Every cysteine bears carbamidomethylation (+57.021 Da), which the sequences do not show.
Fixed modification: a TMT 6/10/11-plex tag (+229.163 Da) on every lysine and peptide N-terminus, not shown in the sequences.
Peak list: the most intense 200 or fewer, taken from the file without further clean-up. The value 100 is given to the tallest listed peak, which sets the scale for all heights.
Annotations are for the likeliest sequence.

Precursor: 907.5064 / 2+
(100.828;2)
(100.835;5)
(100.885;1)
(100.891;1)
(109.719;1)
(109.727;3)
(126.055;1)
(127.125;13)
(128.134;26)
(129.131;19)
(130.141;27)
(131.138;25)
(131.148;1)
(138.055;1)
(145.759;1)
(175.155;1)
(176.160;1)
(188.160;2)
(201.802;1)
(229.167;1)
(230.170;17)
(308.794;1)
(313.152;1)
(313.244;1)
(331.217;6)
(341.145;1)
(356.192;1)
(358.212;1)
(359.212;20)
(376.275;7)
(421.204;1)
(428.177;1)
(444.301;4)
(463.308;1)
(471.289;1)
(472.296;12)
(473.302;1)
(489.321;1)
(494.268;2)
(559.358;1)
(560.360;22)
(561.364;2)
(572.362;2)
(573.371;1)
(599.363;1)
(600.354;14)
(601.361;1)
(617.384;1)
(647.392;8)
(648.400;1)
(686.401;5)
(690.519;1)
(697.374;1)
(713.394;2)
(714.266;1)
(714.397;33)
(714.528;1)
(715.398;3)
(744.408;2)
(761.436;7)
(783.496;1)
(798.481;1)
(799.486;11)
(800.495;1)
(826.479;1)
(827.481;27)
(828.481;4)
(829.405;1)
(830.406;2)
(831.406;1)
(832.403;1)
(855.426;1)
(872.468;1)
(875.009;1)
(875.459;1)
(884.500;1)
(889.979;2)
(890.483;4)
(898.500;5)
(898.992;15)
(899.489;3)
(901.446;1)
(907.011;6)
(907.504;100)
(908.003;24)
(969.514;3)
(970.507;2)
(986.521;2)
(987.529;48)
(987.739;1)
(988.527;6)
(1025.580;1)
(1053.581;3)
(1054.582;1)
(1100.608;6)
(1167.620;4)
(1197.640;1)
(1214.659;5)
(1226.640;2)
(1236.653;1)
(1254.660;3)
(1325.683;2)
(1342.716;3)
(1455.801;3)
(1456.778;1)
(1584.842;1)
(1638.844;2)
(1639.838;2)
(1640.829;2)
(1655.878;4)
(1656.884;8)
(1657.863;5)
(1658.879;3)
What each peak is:
376.28 y1
463.31 y2
560.36 y3
647.39 y4
761.44 y5
890.48 y6
987.53 y7
494.27 y7 2+
1100.61 y8
1214.66 y9
1342.72 y10
1455.80 y11
359.21 b1
472.30 b2
600.35 b3
714.40 b4
827.48 b5
1053.58 b7
1167.62 b8
1254.66 b9
744.41 y5-NH3
872.47 y6-H2O
969.51 y7-H2O
1197.64 y9-NH3
1325.68 y10-NH3
697.37 b4-NH3
331.22 a1
444.30 a2
572.36 a3
686.40 a4
799.49 a5
1025.58 a7
898.50 precursor-H2O 2+
898.99 precursor-NH3 2+
907.50 precursor 2+
341.15 PEN internal
356.19 IQN internal
428.18 PENS internal
230.17 tag ion
127.13 reporter
128.13 reporter
129.13 reporter
130.14 reporter
131.14 reporter
131.15 reporter
473.30 b2 isotope
561.36 y3 isotope
573.37 a3 isotope
601.36 b3 isotope
648.40 y4 isotope
715.40 b4 isotope
800.50 a5 isotope
828.48 b5 isotope
899.49 precursor-NH3 2+ isotope
908.00 precursor 2+ isotope
988.53 y7 isotope
1054.58 b7 isotope
Potential peptides:
* EIQNLPENSPSK - 99%
Modified residues: only the fixed ones
Monoisotopic mass: 1812.9987 Da
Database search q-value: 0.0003
From protein: Endoplasmic reticulum oxidoreductase 1 beta (ERO1B, A0A8V0Y127)
Species: Gallus gallus
Observed mass: 1812.998 Da
Order not shown by the fragments: none

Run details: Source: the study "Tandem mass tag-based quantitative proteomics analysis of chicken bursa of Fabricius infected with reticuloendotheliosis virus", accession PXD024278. Biological source: Gallus gallus. Experimental condition: strain: specific-pathogen-free chicken; material: bursa of Fabricius; fraction: 8. Proteolytic enzyme: trypsin. Acquisition: HCD on Q Exactive Plus.